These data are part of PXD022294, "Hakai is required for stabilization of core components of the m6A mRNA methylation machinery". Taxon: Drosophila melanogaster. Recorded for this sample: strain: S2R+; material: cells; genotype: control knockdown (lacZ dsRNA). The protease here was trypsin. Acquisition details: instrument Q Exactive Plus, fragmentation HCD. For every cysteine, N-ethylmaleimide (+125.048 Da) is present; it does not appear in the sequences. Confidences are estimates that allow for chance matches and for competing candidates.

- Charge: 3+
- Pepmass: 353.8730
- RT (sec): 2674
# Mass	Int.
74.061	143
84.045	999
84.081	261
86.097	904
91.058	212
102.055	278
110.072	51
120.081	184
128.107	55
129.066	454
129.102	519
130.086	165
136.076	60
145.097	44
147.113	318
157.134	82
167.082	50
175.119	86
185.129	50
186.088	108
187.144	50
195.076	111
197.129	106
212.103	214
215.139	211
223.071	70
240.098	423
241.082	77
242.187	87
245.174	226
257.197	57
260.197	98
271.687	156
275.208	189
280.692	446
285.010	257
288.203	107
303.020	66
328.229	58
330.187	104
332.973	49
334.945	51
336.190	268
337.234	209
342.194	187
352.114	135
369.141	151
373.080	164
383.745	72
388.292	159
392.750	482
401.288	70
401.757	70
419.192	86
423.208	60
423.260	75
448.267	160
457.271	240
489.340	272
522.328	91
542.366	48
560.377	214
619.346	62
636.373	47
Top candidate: EQELATLKK, high, 99%
Bond coverage: 7 of 8
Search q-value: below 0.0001
Neutral mass: 1058.597 Da
Stretches of unproven order: E1-Q2
Explained peaks:
84.045 imm(E-18)
86.097 imm(L/I)
129.102 y1-18
392.750 y7-18^2
280.692 y5^2
240.098 b2-18
147.113 y1
102.055 a1
489.340 y4
84.081 imm(K-17)
457.271 y8-17^2
245.174 y4^2
560.377 y5
215.139 internal-TL
337.234 y6^2
275.208 y2
130.086 y1-17
388.292 y3
271.687 y5-18^2
369.141 b3-18
74.061 y1^2
197.129 internal-TL-18
242.187 internal-LK
157.134 internal-LA-28
241.082 b2-17
401.757 y7^2
328.229 y6-18^2
257.197 y2-18
187.144 internal-TL-28
185.129 internal-LA
542.366 y5-18